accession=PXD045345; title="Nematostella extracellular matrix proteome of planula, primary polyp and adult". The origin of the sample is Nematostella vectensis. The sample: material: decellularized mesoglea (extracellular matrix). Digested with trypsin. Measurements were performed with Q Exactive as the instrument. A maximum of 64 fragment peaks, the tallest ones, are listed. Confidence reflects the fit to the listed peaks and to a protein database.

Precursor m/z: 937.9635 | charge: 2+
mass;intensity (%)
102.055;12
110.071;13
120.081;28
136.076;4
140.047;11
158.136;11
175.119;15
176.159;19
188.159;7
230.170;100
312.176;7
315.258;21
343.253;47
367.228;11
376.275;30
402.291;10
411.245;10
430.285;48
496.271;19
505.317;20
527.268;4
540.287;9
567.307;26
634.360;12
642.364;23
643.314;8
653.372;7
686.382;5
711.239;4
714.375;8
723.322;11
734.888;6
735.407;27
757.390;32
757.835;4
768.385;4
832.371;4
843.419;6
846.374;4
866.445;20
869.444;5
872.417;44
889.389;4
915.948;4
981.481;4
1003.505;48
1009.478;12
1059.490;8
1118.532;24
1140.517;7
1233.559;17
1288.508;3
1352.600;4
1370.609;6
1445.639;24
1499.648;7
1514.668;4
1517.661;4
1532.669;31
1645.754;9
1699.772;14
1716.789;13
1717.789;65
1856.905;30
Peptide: (tmt)-LSPDDDHMTEEK(tmt)
Assignment confidence: confident
Formula: C73[13C]8H129N17[15N]2O29S
Monoisotopic mass: 1873.9133 Da
Error: -0.5 ppm
Bonds covered: 10 of 11
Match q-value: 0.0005
Protein: Uncharacterized protein (NEMVEDRAFT_v1g167354, A7S7E1)
Protein's organism: Nematostella vectensis
Observed mass: 1873.912 Da
Residues whose order the peaks leave open: P3-D4
Labelled peaks: imm E (102.055), imm H (110.071), intact tag (230.170), a1 (315.258), b1 (343.253), y1 (376.275), a2 (402.291), b2 (430.285), y2 (505.317), y3 (634.360), b4 (642.364), int PDDDHM (711.239), y10²⁺ (723.322), y4 (735.407), b5 (757.390), y11-H2O²⁺ (757.835), y5 (866.445), b6 (872.417), a7 (981.481), y6 (1003.505), b7 (1009.478), y7 (1118.532), b8 (1140.517), y8 (1233.559), b10-H2O (1352.600), b10 (1370.609), y10 (1445.639), b11 (1499.648), y11-H2O (1514.668), y11 (1532.669)